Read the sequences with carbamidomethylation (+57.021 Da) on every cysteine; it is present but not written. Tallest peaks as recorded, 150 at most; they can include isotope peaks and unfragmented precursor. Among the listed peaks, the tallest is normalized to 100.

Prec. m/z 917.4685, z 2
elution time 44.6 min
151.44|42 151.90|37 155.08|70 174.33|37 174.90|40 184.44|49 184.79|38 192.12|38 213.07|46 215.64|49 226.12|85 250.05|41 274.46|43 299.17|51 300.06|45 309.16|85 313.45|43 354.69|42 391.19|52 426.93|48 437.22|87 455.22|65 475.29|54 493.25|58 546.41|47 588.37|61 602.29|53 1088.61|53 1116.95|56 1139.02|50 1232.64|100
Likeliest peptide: [+26.0157]-AGATQFGSGWAWLTVQK
Match confidence: 0.40
Ion assignments: 155.08 b2+, 226.12 b3+, 309.16 b4-H2O+, 437.22 b5-H2O+, 455.22 b5+, 475.29 y4+, 588.37 y5+, 602.29 b6+, 1232.64 y11+

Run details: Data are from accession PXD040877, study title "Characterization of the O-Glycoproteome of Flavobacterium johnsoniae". Source species: Flavobacterium johnsoniae UW101. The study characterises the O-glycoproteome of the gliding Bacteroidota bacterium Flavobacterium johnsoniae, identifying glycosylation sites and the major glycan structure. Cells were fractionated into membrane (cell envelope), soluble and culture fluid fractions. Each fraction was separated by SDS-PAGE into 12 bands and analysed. The sample: strain: UW101; extract: SDS-PAGE gel bands, trypsin digest. Digest: trypsin. The peptides were measured on Orbitrap Fusion Lumos.